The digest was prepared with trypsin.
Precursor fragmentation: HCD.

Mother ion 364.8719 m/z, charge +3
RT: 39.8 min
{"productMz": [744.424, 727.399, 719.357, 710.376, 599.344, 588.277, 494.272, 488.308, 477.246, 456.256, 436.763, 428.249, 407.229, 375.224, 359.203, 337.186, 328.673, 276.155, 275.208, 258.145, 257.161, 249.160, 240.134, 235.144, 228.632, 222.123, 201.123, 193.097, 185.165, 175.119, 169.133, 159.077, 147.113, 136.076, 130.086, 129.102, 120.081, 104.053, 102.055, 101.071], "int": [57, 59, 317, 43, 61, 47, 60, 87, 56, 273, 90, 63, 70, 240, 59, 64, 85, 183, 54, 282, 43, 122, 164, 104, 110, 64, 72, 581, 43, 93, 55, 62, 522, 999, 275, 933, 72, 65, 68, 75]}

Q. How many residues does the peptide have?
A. It contains 9 residues.

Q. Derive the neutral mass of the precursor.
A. 1091.594 Da, i.e. (m/z − 1.00728) × 3.

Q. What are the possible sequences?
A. {"GYKQQLVEK": "99%"}

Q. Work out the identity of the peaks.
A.
- immonium Q, 101.071
- immonium E, 102.055
- y1-H2O, 129.102
- y1-NH3, 130.086
- immonium Y, 136.076
- y1, 147.113
- a2, 193.097
- internal KQ, 257.161
- y2-H2O, 258.145
- y2, 276.155
- y3, 375.224
- y7-NH3++, 428.249
- y7++, 436.763
- b4, 477.246
- y4, 488.308
- b5-NH3, 588.277
- y5-NH3, 599.344
- y6-NH3, 727.399
- y6, 744.424

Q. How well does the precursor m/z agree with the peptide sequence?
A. Theory gives m/z 364.8731; the error is then -3.3 ppm.